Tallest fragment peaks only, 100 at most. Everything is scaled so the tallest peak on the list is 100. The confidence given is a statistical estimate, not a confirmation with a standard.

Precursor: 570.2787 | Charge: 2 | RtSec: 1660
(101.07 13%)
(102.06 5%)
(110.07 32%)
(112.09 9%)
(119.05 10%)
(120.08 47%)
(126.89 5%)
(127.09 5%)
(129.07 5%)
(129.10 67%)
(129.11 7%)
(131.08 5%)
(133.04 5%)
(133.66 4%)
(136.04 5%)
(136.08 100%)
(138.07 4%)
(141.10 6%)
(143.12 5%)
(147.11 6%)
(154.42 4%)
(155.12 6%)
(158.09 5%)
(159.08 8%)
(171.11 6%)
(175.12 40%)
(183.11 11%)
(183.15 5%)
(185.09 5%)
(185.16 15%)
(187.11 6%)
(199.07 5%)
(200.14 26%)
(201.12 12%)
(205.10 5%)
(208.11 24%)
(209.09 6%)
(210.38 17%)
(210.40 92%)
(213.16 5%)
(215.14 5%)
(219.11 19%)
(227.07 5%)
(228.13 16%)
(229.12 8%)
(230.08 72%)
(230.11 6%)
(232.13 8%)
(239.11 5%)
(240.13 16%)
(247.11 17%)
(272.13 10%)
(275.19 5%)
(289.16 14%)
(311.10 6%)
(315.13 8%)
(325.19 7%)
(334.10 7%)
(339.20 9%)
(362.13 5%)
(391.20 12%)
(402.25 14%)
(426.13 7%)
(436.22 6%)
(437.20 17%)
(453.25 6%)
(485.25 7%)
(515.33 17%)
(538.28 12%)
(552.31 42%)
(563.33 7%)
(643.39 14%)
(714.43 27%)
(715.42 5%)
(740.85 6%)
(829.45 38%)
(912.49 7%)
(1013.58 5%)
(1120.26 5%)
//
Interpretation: YM[+15.9949]DAQLLNR
P(correct): 0.99
Other contenders: none
Precursor error: -1.1 ppm | Explained intensity: 32% | Bond coverage: 7 of 8
What each peak is:
101.07 → Q immonium
112.09 → R-NH3 immonium
136.08 → Y immonium
158.09 → y1-NH3
175.12 → y1
247.11 → b2-CH4SO
272.13 → y2-NH3
289.16 → y2
311.10 → b2
315.13 → DAQ internal
334.10 → M[+15.9949]DA internal
362.13 → b3-CH4SO
402.25 → y3
426.13 → b3
515.33 → y4
538.28 → precursor-CH4SO++
643.39 → y5
714.43 → y6
829.45 → y7
912.49 → y8-CH4SO

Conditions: The origin of the sample is Macrostomum lignano. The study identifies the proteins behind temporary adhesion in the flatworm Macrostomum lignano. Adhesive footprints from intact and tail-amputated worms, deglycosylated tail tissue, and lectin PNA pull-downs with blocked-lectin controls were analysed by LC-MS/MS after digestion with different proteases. Sample details: strain: DV1. The enzyme used for digestion was trypsin. Precursors were fragmented using HCD; instrument: Q Exactive.